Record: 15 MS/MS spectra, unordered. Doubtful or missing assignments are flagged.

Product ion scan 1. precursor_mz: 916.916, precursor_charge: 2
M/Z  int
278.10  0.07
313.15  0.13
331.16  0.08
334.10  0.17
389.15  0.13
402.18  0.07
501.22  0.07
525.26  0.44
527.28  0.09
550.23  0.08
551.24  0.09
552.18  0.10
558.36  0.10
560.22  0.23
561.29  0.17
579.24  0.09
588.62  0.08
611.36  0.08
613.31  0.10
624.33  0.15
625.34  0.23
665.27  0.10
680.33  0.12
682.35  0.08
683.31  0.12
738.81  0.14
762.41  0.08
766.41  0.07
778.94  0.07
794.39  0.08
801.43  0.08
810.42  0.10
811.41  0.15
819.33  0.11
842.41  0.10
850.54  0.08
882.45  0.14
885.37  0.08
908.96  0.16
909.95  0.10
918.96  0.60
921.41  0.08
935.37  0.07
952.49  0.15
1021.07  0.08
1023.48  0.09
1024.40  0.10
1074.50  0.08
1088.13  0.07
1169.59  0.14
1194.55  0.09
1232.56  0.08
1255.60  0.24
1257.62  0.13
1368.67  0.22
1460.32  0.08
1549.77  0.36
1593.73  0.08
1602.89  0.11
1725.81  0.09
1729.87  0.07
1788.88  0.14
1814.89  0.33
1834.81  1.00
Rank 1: MDSMLSSEAAWVSQYK, probability 99%
Calculated mass: 1831.8121 Da | Explained intensity: 20% | Taxon: Mus musculus | Measured neutral mass: 1831.817 Da
Matched peaks: y4 525.26, y11 1255.60, b5-H2O 560.22, y12 1368.67, b3 334.10, y5 624.33, y8 952.49, b6 665.27, y6 810.42

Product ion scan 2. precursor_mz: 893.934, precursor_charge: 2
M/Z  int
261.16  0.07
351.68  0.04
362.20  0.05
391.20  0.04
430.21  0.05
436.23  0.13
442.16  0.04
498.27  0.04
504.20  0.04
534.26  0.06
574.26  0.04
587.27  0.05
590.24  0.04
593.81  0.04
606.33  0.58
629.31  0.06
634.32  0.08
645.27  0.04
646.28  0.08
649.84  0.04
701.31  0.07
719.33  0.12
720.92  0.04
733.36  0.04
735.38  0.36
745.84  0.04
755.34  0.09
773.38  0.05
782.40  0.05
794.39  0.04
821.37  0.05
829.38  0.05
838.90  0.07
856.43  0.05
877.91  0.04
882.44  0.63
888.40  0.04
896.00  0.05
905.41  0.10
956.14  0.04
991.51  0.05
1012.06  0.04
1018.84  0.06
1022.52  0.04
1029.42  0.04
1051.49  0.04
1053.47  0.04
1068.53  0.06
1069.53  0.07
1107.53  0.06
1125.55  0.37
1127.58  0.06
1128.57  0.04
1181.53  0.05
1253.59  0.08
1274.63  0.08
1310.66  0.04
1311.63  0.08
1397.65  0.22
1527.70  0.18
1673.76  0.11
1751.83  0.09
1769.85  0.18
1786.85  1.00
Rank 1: LFESGQGWFEGLFNR, probability 99%
Calculated mass: 1785.8475 Da | Explained intensity: 63% | Measured neutral mass: 1785.853 Da
Matched peaks: precursor 1786.85, y7 882.44, y5 606.33, y9 1125.55, y6 735.38, y12 1397.65, y3 436.23, b7 719.33, y14 1673.76, b8 905.41, y13-NH3++ 755.34, y10 1253.59, b2 261.16, y9-H2O 1107.53, y8 1068.53, b5 534.26, a3 362.20, b10 1181.53, b8-NH3 888.40, y8-NH3 1051.49

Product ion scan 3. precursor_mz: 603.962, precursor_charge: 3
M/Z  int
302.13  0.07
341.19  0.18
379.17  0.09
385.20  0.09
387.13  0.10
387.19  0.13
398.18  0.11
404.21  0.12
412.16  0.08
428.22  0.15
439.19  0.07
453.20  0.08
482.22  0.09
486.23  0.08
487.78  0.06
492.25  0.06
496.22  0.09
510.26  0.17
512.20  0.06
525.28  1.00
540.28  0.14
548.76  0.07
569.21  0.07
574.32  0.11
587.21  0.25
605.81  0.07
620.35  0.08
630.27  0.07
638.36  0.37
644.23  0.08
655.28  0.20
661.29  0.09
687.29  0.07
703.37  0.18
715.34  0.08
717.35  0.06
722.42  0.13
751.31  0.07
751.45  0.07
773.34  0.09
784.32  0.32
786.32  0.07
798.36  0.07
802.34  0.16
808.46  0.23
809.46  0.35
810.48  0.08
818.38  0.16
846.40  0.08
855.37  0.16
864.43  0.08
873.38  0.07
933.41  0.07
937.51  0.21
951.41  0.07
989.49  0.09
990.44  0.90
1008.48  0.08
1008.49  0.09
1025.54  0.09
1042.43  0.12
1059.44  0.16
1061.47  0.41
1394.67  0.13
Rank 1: ESAKPC(cam)EAEGILPSHGK, probability 99%
Calculated mass: 1808.8727 Da | Explained intensity: 44% | Taxon: Mus musculus | Measured neutral mass: 1808.864 Da
Matched peaks: y5 525.28, y6 638.36, b7-H2O 784.32, int PC(cam)EAE 587.21, y8 808.46, y9 937.51, b6-H2O 655.28, y3 341.19, b7 802.34, b10 1059.44, b8-H2O 855.37, y4 428.22, y13 1394.67, b10-NH3 1042.43, int PC(cam)E 387.13, int PSHG 379.17, int PC(cam)EAEG 644.23, y6-H2O 620.35, y7 751.45, b8 873.38

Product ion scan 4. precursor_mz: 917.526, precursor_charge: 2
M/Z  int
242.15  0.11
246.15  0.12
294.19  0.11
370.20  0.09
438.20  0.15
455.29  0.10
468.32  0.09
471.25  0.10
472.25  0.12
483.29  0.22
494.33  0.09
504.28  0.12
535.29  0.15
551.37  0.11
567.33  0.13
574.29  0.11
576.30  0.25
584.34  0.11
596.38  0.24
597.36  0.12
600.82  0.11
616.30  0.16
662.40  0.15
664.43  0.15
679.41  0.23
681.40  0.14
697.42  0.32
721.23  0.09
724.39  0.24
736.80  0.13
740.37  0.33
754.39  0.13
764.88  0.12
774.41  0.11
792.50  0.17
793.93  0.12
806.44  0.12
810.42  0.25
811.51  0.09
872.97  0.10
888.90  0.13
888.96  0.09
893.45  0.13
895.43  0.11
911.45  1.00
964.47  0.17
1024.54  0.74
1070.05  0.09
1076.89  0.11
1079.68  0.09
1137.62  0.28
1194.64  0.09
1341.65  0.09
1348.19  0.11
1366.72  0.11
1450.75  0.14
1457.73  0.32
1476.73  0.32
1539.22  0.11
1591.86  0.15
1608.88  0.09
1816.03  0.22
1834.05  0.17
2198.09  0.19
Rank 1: ILLQQTLLTAYTNVSR, probability 90%
Calculated mass: 1833.0360 Da | Explained intensity: 39% | Taxon: Mus musculus | Measured neutral mass: 1833.037 Da
Matched peaks: y8 911.45, y9 1024.54, b6 697.42, y10 1137.62, y7 810.42, y5 576.30, b5 596.38, b6-H2O 679.41, int LLQQ 483.29, b7-H2O 792.50, y8-H2O 893.45, y12 1366.72, int LQQT 471.25, b4 468.32, int LQQ 370.20

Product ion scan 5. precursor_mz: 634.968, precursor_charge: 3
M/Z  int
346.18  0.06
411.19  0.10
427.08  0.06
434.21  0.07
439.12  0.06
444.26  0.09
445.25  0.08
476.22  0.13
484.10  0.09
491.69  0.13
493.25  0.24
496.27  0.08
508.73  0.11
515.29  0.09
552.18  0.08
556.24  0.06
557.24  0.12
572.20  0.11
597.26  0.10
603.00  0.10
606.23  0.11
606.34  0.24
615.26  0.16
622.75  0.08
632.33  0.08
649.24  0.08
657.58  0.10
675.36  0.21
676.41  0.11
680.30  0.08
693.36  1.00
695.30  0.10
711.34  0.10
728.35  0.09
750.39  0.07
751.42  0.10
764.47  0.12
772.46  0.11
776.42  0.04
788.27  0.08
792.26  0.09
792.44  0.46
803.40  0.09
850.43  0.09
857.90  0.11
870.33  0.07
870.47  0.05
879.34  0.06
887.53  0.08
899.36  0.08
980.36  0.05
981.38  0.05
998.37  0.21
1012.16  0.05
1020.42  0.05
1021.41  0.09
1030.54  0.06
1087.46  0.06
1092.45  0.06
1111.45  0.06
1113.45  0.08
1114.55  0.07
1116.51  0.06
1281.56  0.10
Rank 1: DAESDKLC(cam)PPDEGWKR, probability 45% / LVHQNSASDDAEASMISK, probability 15%
Measured neutral mass: 1901.882 Da
Matched peaks (first sequence): y11++ 693.36, y5 675.36, b10++ 557.24, b9++ 508.73

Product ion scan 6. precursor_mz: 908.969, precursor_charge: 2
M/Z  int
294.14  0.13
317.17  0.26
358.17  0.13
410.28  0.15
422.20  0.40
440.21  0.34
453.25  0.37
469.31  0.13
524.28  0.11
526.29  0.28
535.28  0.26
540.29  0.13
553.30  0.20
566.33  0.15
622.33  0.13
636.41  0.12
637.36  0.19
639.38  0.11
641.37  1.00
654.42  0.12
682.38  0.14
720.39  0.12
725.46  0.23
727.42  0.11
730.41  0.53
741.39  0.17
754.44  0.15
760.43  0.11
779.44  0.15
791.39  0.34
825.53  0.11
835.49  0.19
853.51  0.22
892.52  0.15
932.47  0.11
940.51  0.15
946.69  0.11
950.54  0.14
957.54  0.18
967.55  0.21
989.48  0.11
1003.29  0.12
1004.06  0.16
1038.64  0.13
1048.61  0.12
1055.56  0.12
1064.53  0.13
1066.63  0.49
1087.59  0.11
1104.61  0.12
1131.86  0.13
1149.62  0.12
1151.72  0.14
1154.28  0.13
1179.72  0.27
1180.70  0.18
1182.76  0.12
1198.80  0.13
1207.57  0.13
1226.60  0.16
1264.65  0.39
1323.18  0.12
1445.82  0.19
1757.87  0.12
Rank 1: (pyro)-QIQSLC(cam)FQVNNLLEK, probability 90%
Calculated mass: 1815.9189 Da | Explained intensity: 22% | Taxon: Mus musculus | Measured neutral mass: 1815.923 Da
Matched peaks: y6 730.41, b4-H2O 422.20, y10 1264.65, b4 440.21, b5-H2O 535.28, b5 553.30, y8 957.54, y8-NH3 940.51, y9 1104.61, y9-NH3 1087.59

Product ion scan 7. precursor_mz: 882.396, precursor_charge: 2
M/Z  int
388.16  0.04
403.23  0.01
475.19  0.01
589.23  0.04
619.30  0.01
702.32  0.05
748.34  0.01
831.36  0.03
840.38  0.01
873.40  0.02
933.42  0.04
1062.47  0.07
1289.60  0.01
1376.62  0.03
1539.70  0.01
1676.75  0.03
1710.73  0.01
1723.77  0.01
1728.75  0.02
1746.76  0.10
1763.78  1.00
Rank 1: SHYSNIEANESEEVR, probability 99%
Calculated mass: 1762.7758 Da | Explained intensity: 90% | Taxon: Mus musculus | Measured neutral mass: 1762.777 Da
Matched peaks: precursor 1763.78, y9 1062.47, b6 702.32, y8 933.42, b3 388.16, b5 589.23, y12 1376.62, b7 831.36, y14 1676.75, precursor-H2O++ 873.40, b4 475.19, y13 1539.70, y11 1289.60, y5 619.30, y6 748.34, y3 403.23

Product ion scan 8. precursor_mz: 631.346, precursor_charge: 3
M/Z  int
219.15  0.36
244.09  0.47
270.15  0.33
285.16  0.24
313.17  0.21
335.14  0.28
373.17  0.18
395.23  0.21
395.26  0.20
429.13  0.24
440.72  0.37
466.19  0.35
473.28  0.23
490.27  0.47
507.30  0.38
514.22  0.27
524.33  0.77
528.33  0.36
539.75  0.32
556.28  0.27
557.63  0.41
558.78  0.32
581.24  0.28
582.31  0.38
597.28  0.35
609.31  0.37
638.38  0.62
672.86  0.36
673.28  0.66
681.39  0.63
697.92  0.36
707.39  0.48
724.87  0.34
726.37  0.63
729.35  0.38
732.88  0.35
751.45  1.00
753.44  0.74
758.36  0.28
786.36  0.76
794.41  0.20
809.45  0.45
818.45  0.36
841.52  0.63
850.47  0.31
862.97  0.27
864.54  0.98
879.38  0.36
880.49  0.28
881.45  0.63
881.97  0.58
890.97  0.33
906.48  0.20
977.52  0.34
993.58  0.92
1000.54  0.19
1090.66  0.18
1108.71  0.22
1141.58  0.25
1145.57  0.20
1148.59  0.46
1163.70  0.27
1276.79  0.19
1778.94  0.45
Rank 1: IGSDQDLGIELLNVLHR, probability 99%
Calculated mass: 1891.0163 Da | Explained intensity: 31% | Taxon: Mus musculus | Measured neutral mass: 1891.016 Da
Matched peaks: y6 751.45, y7 864.54, y8 993.58, y4 524.33, b8 786.36, y16-NH3++ 881.45, y5 638.38, y16 1778.94, b7 729.35, y4-NH3 507.30, y10 1163.70, b11 1141.58, y11 1276.79, b4 373.17

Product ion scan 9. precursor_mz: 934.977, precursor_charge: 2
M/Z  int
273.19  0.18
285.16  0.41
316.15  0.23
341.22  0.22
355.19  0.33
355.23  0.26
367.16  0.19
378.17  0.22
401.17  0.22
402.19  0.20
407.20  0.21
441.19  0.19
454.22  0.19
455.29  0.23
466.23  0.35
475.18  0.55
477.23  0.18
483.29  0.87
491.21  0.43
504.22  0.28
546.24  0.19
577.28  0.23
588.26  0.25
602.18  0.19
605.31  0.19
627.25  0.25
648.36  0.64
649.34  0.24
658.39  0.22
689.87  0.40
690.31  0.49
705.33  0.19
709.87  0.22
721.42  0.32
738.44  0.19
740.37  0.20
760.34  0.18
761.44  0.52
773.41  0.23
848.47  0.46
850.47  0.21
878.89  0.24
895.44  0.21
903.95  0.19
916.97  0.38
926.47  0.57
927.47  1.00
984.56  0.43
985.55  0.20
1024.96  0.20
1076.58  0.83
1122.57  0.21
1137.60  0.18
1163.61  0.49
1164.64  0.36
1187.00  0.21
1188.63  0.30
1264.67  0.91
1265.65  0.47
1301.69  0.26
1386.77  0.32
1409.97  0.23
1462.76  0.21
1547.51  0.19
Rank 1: QSFELTSDLSILQMTR, probability 90%
Calculated mass: 1867.9350 Da | Explained intensity: 29% | Taxon: Mus musculus | Measured neutral mass: 1867.939 Da
Matched peaks: y11 1264.67, y9 1076.58, y5 648.36, precursor-NH3++ 926.47, b4-NH3 475.18, y6 761.44, y10 1163.61, y7 848.47, b5-NH3 588.26, int SDL 316.15, y3 407.20, b13 1462.76

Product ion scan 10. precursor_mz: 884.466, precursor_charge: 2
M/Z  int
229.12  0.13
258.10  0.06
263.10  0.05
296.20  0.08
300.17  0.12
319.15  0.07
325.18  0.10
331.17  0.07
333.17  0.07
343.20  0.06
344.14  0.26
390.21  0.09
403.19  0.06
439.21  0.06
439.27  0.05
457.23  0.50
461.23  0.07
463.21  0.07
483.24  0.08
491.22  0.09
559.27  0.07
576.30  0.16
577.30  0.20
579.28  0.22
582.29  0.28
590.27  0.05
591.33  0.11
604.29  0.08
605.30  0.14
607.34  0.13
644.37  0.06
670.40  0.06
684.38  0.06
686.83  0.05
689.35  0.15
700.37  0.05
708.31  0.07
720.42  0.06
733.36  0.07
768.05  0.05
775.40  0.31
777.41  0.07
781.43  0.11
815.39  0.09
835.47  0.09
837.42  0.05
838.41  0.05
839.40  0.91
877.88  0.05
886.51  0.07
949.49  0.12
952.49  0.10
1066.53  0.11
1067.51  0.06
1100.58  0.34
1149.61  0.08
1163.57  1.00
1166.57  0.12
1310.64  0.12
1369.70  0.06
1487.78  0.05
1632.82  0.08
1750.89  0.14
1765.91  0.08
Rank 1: LWVGYSLLFVEGQEK, probability 90%
Calculated mass: 1766.9243 Da | Explained intensity: 8% | Taxon: Mus musculus | Measured neutral mass: 1766.917 Da
Matched peaks: y6 689.35, b2 300.17, y8 949.49, y10 1149.61, y4 461.23, y12 1369.70, y5 590.27

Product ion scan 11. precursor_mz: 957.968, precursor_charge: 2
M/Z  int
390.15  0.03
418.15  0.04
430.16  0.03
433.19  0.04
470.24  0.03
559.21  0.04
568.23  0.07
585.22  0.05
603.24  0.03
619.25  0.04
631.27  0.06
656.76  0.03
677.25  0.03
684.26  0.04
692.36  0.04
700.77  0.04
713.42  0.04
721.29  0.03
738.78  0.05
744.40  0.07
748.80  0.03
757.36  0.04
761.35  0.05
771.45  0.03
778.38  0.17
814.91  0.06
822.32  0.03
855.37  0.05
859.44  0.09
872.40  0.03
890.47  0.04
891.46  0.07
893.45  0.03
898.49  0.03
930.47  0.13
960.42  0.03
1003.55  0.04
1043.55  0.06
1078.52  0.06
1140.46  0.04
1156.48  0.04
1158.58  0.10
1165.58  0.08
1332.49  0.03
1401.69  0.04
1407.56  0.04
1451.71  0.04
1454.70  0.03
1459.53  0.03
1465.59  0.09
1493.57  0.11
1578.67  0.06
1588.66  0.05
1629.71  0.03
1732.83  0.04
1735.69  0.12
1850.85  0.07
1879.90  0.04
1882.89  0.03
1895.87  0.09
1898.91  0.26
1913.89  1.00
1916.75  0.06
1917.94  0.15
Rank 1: WTQVNQDLADQLQEAR, probability 90%
Calculated mass: 1913.9232 Da | Explained intensity: 13% | Taxon: Mus musculus | Measured neutral mass: 1913.921 Da
Matched peaks: y8 930.47, y10 1158.58, y7 859.44, y6 744.40, y9 1043.55, b7-NH3 855.37, b6 757.36, b7 872.40

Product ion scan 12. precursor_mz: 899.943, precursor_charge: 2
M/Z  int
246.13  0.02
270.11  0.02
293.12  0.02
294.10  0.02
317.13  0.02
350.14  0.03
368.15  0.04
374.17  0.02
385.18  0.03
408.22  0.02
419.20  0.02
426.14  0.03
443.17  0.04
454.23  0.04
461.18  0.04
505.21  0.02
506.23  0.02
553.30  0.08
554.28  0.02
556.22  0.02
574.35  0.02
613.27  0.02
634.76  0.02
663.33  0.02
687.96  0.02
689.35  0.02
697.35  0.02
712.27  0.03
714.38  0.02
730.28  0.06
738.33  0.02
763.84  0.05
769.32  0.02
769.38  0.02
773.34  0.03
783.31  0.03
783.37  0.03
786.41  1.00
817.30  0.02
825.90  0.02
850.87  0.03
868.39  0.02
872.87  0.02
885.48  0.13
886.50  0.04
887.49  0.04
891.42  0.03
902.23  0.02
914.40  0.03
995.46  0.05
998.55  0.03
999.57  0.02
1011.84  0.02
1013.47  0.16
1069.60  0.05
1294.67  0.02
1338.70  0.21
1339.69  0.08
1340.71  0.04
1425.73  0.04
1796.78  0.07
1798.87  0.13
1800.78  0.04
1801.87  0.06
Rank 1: MGQGSPGDALVPSGEQLR, probability 90%
Calculated mass: 1797.8679 Da | Explained intensity: 67% | Measured neutral mass: 1797.871 Da
Matched peaks: y7 786.41, y13 1338.70, b11 1013.47, precursor 1798.87, y8 885.48, int PGDALV 553.30, b8 730.28, y10 1069.60, b11-H2O 995.46, b5 461.18, int PGDAL 454.23, b5-H2O 443.17, y14 1425.73, b10 914.40, precursor-NH3++ 891.42, b8-H2O 712.27, b9-H2O 783.31, y9 998.55, b3 317.13, y7-NH3 769.38, y17-NH3++ 825.90, y6 689.35

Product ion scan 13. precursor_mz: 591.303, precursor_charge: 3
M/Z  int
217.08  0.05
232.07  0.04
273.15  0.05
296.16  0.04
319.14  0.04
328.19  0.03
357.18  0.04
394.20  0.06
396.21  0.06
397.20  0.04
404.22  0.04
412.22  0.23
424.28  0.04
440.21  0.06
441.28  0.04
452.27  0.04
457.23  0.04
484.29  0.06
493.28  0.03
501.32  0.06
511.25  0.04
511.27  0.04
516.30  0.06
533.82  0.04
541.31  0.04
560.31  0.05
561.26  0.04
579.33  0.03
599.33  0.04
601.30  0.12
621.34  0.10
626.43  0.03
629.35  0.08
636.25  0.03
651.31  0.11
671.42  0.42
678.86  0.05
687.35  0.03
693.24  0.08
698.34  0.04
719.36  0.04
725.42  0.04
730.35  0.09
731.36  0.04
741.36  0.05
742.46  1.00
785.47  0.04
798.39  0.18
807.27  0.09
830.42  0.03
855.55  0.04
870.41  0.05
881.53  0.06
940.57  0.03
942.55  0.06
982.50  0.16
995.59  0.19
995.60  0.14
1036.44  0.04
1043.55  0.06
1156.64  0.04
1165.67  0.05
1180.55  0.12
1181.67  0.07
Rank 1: AC(cam)LAEAITLVESTHTR, probability 90%
Calculated mass: 1770.8934 Da | Explained intensity: 8% | Taxon: Mus musculus | Measured neutral mass: 1770.887 Da
Matched peaks: y5 601.30, y6 730.35, y9 1043.55, y12++ 678.86, b2 232.07, y10 1156.64, b8 830.42

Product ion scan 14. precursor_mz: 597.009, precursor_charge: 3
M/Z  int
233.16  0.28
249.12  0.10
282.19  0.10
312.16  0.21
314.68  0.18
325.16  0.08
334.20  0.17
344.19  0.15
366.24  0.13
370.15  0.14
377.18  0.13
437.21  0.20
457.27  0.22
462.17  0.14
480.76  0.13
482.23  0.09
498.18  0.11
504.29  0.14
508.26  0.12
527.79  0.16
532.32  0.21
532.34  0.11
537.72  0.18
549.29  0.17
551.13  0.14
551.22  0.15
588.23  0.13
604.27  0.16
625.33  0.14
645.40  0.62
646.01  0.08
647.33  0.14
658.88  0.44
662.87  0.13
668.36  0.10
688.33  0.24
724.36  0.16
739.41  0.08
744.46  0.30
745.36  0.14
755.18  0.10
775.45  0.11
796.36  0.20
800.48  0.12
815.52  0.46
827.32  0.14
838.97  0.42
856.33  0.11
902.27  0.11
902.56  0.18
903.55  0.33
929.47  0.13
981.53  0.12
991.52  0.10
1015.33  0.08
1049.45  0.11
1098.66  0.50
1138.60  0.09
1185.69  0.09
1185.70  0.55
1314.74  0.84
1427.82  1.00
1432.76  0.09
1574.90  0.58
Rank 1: ITFIESPVSAVITRQK, probability 99%
Calculated mass: 1788.0145 Da | Explained intensity: 37% | Taxon: Mus musculus | Measured neutral mass: 1788.005 Da
Matched peaks: y13 1427.82, y12 1314.74, y5 645.40, y14 1574.90, y10 1098.66, y7 815.52, y6 744.46, y4 532.32, y8 902.56, b3-H2O 344.19, y11 1185.69

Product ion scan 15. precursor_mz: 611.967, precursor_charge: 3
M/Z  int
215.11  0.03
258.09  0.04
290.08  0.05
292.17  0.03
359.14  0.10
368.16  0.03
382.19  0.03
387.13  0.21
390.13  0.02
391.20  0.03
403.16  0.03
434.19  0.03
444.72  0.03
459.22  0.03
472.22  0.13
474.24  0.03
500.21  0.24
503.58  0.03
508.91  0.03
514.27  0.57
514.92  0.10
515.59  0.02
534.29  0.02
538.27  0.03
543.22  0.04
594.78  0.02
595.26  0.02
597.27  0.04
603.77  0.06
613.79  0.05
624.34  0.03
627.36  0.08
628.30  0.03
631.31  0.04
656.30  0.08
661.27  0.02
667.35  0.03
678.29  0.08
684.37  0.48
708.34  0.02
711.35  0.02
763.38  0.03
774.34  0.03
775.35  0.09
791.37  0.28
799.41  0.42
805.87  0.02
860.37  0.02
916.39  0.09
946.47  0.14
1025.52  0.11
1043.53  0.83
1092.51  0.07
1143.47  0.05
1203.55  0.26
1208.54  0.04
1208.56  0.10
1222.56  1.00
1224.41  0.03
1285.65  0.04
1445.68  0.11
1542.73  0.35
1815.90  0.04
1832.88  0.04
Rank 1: YKPC(cam)EIPFDGLTTHR, probability 99%
Calculated mass: 1832.8880 Da | Explained intensity: 58% | Taxon: Mus musculus | Measured neutral mass: 1832.879 Da
Matched peaks: y9 1043.53, y4 514.27, y6 684.37, y7 799.41, y13 1542.73, b6 791.37, int PC(cam)EI 500.21, y8 946.47, y9-H2O 1025.52, y12 1445.68, y13+++ 514.92, b5 678.29, y5 627.36, int C(cam)E 290.08, int PC(cam) 258.09, int PFDGLT 631.31, int PC(cam)EIP 597.27, y11 1285.65, b6-NH3 774.34, b2 292.17, y7-H2O++ 391.20, b7++ 444.72, a6 763.38, y6-NH3 667.35, b5-NH3 661.27, b10-H2O++ 595.26, b12++ 711.35

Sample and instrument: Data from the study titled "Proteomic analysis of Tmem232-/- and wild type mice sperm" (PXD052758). This sample is of Mus musculus origin. Protein cleavage by trypsin. Tandem mass spectra were obtained on timsTOF Pro. The peak lists were processed by MaxQuant, which moves fragments of known charge to their 1+ m/z.